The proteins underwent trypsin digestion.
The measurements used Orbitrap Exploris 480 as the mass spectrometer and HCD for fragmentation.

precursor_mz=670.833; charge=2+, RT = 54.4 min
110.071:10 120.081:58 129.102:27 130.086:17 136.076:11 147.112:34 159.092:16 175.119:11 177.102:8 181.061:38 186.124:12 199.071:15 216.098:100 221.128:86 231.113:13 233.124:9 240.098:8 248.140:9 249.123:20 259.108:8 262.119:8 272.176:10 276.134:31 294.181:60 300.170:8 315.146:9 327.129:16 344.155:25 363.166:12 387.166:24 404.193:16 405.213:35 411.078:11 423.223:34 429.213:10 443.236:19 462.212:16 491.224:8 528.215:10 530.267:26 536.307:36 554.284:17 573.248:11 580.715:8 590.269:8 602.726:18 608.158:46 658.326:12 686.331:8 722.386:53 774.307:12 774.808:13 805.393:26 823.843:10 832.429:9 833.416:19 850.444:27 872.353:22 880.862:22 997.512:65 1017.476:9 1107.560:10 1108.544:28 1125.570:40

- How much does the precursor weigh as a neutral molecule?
  1339.651 Da, from (m/z − 1.00728) × 2.

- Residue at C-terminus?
  Lysine, K.

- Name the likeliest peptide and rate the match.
  SQQFQWIEFK [0.99]

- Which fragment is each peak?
  216.098	b(2)
997.512	y(7)
294.181	y(2)
120.081	immonium F
722.386	y(5)
1125.570	y(8)
536.307	y(4)
405.213	y(3)-H2O
423.223	y(3)
147.112	y(1)
276.134	int(QF)
1108.544	y(8)-NH3
850.444	y(6)
129.102	y(1)-H2O
344.155	b(3)
833.416	y(6)-NH3
130.086	y(1)-NH3
554.284	y(8)-H2O++
327.129	b(3)-NH3
159.092	immonium W
404.193	int(QQF)
462.212	int(FQW)
199.071	b(2)-NH3
272.176	int(WI-CO)
429.213	int(WIE)
1107.560	y(8)-H2O
315.146	int(QW)
832.429	y(6)-H2O
248.140	int(QF-CO)
491.224	b(4)
300.170	int(WI)
590.269	int(QFQW)